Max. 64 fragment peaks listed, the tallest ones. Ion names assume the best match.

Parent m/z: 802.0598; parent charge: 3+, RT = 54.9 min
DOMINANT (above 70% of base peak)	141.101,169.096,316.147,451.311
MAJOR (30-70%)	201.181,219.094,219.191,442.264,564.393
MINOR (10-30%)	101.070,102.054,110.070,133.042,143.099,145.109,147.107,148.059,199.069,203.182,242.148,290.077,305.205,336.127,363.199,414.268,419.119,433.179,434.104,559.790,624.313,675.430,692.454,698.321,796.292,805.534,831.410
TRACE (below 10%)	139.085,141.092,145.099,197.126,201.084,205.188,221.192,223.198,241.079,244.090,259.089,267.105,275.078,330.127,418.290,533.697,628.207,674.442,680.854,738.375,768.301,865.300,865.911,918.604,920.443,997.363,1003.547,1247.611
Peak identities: {"102.054": "imm. E", "110.070": "imm. H", "148.059": "y1", "201.084": "y2-H2O", "219.094": "y2", "316.147": "y3", "414.268": "a1", "442.264": "b1", "559.790": "b7(2+)", "624.313": "b8(2+)", "680.854": "b9(2+)", "865.911": "b13-NH3(2+)", "1003.547": "b6", "1247.611": "b8"}
Plausible peptides: {"[+304.2054]-HPHDVIDELNEGSIEVPAE": "90%"}
Modifications: an iTRAQ 8-plex tag on the N-terminus
Formula: C97[13C]7H162N27[15N]O37
Theoretical neutral mass: 2403.1861 Da
Mass error: -11.9 ppm
Protein: Large ribosomal subunit protein uL11 (RpL12, Q4V5X9)
Residues: 289-307
Organism: Drosophila melanogaster
Measured neutral mass: 2403.158 Da
Order not fixed by the main ion series: P2-I6, N10-V16

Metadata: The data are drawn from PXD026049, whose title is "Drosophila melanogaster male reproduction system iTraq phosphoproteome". Taxonomy: Drosophila melanogaster. The protein sample was treated with trypsin for digestion. Mass spectrometer Q Exactive HF, fragmentation HCD.